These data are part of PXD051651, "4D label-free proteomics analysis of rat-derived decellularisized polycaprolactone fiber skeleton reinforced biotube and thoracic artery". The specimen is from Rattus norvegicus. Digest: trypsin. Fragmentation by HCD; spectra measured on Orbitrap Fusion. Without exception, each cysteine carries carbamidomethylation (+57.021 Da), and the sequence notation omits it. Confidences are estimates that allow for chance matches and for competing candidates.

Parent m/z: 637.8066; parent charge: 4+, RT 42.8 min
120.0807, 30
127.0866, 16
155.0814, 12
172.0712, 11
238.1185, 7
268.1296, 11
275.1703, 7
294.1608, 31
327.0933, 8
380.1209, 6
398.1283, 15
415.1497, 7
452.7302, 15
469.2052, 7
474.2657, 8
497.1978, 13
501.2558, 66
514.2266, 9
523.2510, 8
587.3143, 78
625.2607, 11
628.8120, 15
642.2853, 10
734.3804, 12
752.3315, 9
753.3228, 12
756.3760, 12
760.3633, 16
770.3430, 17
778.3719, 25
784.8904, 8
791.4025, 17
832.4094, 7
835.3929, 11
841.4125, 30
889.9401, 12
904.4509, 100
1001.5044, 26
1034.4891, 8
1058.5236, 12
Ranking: {"GNDGAVGAAGPP(ox)GPTGPTGPP(ox)GFP(ox)GAAGAK": "90%"}
Modifications: oxidation on P12, oxidation on P21 and oxidation on P24; Formula: C109H166N32O39; Mass error: -0.7 ppm; Share of listed intensity explained: 88%; Bond coverage: 16 of 29; Organism: Rattus norvegicus; Precursor neutral mass: 2547.197 Da; Stretches of unproven order: G1-N2, D3-V6, G7-A8, A9-G10, P14-G16, P17-T18, G25-A27, G28-K30
Annotation:
120.0807 immonium F
127.0866 int(GP-CO)
155.0814 int(GP)
172.0712 b2
268.1296 int(GPP(ox))
275.1703 y3
294.1608 y7++
327.0933 b4-NH3
398.1283 b5-NH3
452.7302 y10++
474.2657 y6
497.1978 b6-NH3
501.2558 y11++
514.2266 b6
523.2510 int(PP(ox)GPTG)
587.3143 y7
625.2607 b8-NH3
628.8120 y14++
642.2853 b8
734.3804 y8
752.3315 b10-H2O
753.3228 b10-NH3
756.3760 y17++
770.3430 b10
784.8904 y18++
791.4025 y9
832.4094 y19-H2O++
841.4125 y19++
889.9401 y20++
904.4509 y10
1001.5044 y11
1058.5236 y12